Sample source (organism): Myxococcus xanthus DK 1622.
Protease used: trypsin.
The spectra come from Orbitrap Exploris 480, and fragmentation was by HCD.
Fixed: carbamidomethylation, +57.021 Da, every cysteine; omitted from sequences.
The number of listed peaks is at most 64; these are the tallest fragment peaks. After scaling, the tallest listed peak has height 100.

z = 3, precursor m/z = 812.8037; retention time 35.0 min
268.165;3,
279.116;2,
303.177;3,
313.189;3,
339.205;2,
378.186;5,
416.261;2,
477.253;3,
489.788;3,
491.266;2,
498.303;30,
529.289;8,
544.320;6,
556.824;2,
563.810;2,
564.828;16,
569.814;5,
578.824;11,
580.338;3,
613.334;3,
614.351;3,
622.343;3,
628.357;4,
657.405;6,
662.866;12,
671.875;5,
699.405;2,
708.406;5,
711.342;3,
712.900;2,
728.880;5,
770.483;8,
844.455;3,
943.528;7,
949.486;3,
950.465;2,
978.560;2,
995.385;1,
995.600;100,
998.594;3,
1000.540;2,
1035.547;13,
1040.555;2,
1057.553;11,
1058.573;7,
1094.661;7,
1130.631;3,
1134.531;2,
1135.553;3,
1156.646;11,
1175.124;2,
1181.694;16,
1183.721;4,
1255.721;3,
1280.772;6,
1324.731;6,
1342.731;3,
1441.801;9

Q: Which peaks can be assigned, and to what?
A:
ion	m/z
y2	303.18
y3	416.26
y4	544.32
y5	657.41
y6	770.48
y8	995.60
y8(2+)	498.30
y9	1094.66
y10	1181.69
y11	1280.77
b8	844.46
b9	943.53
b10	1000.54
b11	1057.55
b11(2+)	529.29
b12	1156.65
b12(2+)	578.82
b13	1255.72
b13(2+)	628.36
b14	1342.73
b14(2+)	671.88
b15	1441.80
y8-NH3	978.56
y8-NH3(2+)	489.79
b11-NH3	1040.56
b12-H2O(2+)	569.81
b14-H2O	1324.73
b14-H2O(2+)	662.87
b15-NH3(2+)	712.90
int VGGV	313.19
int PQL	339.21

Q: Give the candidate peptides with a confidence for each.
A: LPFKETAGVGGVVSVPQLLQLQR
Match probability: 0.99
Could also be: -

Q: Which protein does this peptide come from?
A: Uncharacterized protein (MXAN_0816, Q1DE44), residues 201 to 223.

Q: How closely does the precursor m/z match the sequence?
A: From the calculated m/z, 812.8040, an error of -0.3 ppm follows.

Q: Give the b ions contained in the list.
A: b8, b9, b10, b11, b12, b13, b14 and b15.

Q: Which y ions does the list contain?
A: y2, y3, y4, y5, y6, y8, y9, y10 and y11.